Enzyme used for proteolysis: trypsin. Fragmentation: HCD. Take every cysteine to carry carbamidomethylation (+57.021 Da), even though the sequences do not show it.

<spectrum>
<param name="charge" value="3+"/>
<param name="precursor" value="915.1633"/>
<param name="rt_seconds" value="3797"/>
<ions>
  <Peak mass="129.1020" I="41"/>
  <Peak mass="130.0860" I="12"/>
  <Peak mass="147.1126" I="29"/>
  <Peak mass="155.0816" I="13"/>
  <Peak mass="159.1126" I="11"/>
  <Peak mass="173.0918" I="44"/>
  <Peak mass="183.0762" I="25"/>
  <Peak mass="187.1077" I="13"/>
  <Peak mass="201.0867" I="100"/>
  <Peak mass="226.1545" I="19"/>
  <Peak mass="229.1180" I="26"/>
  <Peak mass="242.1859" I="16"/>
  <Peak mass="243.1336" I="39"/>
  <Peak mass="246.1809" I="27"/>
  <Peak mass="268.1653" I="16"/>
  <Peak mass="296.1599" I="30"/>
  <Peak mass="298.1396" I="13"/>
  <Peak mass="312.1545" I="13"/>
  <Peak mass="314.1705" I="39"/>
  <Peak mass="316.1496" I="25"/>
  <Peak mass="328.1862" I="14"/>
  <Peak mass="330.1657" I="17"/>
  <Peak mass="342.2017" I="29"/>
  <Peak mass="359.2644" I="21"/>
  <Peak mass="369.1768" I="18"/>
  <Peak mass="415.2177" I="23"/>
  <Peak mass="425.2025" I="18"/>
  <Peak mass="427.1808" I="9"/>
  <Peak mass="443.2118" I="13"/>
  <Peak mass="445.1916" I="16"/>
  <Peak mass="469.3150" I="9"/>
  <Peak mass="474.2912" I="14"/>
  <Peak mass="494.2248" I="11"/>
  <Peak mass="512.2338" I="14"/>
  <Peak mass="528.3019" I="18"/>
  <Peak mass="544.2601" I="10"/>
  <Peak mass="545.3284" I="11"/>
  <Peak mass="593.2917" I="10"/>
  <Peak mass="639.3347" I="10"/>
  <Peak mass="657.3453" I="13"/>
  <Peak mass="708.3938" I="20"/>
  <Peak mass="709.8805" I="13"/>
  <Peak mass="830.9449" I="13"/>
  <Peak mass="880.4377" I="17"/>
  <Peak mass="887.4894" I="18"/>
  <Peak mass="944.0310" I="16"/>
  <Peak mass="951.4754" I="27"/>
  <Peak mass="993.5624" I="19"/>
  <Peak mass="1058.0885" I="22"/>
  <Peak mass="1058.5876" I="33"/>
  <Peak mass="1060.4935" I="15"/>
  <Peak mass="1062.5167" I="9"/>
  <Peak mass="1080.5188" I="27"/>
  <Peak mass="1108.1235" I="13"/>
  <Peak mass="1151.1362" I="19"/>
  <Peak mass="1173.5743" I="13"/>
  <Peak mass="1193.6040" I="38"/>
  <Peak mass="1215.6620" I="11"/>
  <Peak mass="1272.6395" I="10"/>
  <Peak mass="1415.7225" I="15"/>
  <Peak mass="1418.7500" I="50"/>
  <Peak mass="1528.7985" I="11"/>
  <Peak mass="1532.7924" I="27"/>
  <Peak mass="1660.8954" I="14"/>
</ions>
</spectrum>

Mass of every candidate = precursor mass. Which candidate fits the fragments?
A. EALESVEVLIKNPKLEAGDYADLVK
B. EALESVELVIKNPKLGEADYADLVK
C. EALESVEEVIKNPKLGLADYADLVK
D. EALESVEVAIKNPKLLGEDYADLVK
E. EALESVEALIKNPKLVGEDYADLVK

A fits best. Matched b and y ion counts: 24 for A, 21 for B, 13 for C, 14 for D and 13 for E.

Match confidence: 99%
Peak annotations:
* 147.1126 = y1
* 246.1809 = y2
* 359.2644 = y3
* 474.2912 = y4
* 545.3284 = y5
* 708.3938 = y6
* 880.4377 = y8
* 951.4754 = y9
* 1080.5188 = y10
* 1193.6040 = y11
* 1418.7500 = y13
* 709.8805 = y13 2+
* 1532.7924 = y14
* 1660.8954 = y15
* 830.9449 = y15 2+
* 887.4894 = y16 2+
* 944.0310 = y17 2+
* 993.5624 = y18 2+
* 1058.0885 = y19 2+
* 1151.1362 = y21 2+
* 1215.6620 = y22 2+
* 201.0867 = b2
* 314.1705 = b3
* 443.2118 = b4
* 129.1020 = y1-H2O
* 130.0860 = y1-NH3
* 528.3019 = y5-NH3
* 1062.5167 = y10-H2O
* 183.0762 = b2-H2O
* 296.1599 = b3-H2O
* 425.2025 = b4-H2O
* 512.2338 = b5-H2O
* 173.0918 = a2
* 415.2177 = a4
* 159.1126 = SV-CO internal
* 187.1077 = SV internal
* 226.1545 = PK internal
* 229.1180 = VE internal
* 242.1859 = IK internal
* 243.1336 = LE internal
* 298.1396 = ESV-H2O internal
* 312.1545 = LES-H2O internal
* 316.1496 = ESV internal
* 328.1862 = VEV internal
* 330.1657 = LES internal
* 342.2017 = EVL internal
* 445.1916 = ESVE internal
* 469.3150 = LIKN internal
* 1058.5876 = y19 2+ iso1